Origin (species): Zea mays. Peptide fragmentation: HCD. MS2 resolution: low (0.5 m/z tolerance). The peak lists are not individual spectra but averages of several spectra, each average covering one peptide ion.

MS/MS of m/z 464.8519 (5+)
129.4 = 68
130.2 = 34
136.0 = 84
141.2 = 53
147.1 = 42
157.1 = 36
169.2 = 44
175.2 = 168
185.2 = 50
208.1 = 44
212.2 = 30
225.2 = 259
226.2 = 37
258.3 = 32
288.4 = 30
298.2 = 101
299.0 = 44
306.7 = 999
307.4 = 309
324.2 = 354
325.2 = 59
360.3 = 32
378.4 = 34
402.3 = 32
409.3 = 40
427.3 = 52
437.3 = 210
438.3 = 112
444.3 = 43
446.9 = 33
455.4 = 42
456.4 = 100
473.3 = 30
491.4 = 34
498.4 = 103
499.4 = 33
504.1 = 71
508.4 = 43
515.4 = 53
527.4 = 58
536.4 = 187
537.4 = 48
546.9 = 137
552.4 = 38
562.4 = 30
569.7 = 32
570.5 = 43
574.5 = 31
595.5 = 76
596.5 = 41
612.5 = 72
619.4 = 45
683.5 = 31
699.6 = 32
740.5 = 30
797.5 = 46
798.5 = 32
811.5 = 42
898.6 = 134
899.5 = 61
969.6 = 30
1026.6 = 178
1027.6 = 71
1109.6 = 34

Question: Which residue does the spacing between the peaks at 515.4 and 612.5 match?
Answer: Gap: 97.1 | Match: proline (P) | Residue mass: 97.1

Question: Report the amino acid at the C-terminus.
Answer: It is arginine (R).

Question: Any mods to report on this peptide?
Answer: Yes. Modification(s): oxidation on M6.

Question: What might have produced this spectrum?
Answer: SHVIVM[+15.9949]GATNRPNSIDPALRR (0.99)

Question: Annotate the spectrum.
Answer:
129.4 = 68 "?"
130.2 = 34 "?"
136.0 = 84 "?"
141.2 = 53 "?"
147.1 = 42 "?"
157.1 = 36 "y(1)-H2O"
169.2 = 44 "?"
175.2 = 168 "y(1)"
185.2 = 50 "?"
208.1 = 44 "?"
212.2 = 30 "?"
225.2 = 259 "b(2)"
226.2 = 37 "?"
258.3 = 32 "y(4)++"
288.4 = 30 "?"
298.2 = 101 "?"
299.0 = 44 "?"
306.7 = 999 "y(5)++"
307.4 = 309 "?"
324.2 = 354 "b(3)"
325.2 = 59 "?"
360.3 = 32 "?"
378.4 = 34 "?"
402.3 = 32 "?"
409.3 = 40 "a(4)"
427.3 = 52 "?"
437.3 = 210 "b(4)"
438.3 = 112 "?"
444.3 = 43 "?"
446.9 = 33 "?"
455.4 = 42 "?"
456.4 = 100 "?"
473.3 = 30 "?"
491.4 = 34 "?"
498.4 = 103 "y(4)-NH3"
499.4 = 33 "y(4)-NH3 isotope"
504.1 = 71 "?"
508.4 = 43 "?"
515.4 = 53 "y(4)"
527.4 = 58 "?"
536.4 = 187 "b(5)"
537.4 = 48 "b(5) isotope"
546.9 = 137 "y(15)+++"
552.4 = 38 "?"
562.4 = 30 "?"
569.7 = 32 "?"
570.5 = 43 "?"
574.5 = 31 "?"
595.5 = 76 "?"
596.5 = 41 "?"
612.5 = 72 "y(5)"
619.4 = 45 "?"
683.5 = 31 "b(6)"
699.6 = 32 "?"
740.5 = 30 "b(7)"
797.5 = 46 "b(15)++"
798.5 = 32 "?"
811.5 = 42 "b(8)"
898.6 = 134 "?"
899.5 = 61 "?"
969.6 = 30 "?"
1026.6 = 178 "b(10)"
1027.6 = 71 "b(10) isotope"
1109.6 = 34 "?"

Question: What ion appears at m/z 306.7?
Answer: The ion at m/z 306.7 is y(5)++, corresponding to the last 5 residues (PALRR), charge 2+.

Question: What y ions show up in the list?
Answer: y1, y4, y5 and y15.

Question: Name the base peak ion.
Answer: m/z 306.7: y(5)++, the last 5 residues (PALRR), charge 2+.

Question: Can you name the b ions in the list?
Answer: b2, b3, b4, b5, b6, b7, b8, b10 and b15.